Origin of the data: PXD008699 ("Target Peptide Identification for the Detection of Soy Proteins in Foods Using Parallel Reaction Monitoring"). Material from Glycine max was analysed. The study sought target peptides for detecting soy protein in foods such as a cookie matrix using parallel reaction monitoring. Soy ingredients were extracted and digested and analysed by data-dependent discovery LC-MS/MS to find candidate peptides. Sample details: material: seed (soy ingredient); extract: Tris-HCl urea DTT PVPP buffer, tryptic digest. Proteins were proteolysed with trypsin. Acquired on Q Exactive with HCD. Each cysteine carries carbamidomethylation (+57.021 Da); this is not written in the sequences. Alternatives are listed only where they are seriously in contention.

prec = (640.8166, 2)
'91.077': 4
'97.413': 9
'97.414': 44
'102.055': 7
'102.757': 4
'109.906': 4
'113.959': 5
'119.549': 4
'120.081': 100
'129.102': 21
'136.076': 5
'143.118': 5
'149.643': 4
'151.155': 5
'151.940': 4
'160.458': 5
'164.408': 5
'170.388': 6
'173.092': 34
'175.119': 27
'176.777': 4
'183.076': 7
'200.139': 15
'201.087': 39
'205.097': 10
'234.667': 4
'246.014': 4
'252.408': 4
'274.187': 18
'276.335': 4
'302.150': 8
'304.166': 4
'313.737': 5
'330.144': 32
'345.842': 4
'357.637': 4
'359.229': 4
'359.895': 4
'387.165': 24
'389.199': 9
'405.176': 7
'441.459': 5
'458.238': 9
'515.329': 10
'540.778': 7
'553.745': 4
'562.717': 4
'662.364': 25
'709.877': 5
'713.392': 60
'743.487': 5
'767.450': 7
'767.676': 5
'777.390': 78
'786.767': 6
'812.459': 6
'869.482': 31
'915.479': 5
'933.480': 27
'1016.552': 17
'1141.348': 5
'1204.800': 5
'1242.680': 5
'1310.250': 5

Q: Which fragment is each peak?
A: a1+ at 102.055, Imm-F at 120.081, a2+ at 173.092, y1+ at 175.119, b2-H2O+ at 183.076, b2+ at 201.087, FG internal at 205.097, y2+ at 274.187, FGV internal at 304.166, b3-H2O+ at 330.144, b4-H2O+ at 387.165, y6++ at 389.199, b4+ at 405.176, y4+ at 515.329, y9++ at 540.778, y5+ at 662.364, y6-CH4SO+ at 713.392, y6+ at 777.390, y7-CH4SO+ at 812.459, y8-CH4SO+ at 869.482, y8+ at 933.480, y9-CH4SO+ at 1016.552

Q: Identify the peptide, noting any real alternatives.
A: EAFGVN(deam)M(ox)QIVR (confidence 0.99)

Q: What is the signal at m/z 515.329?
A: What appears at m/z 515.329 is y4+, namely the last 4 residues (QIVR), charge 1+.

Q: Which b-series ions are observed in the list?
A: b2 and b4.

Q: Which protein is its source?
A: Glycinin G2 (GY2, P04405), residues 228 to 238.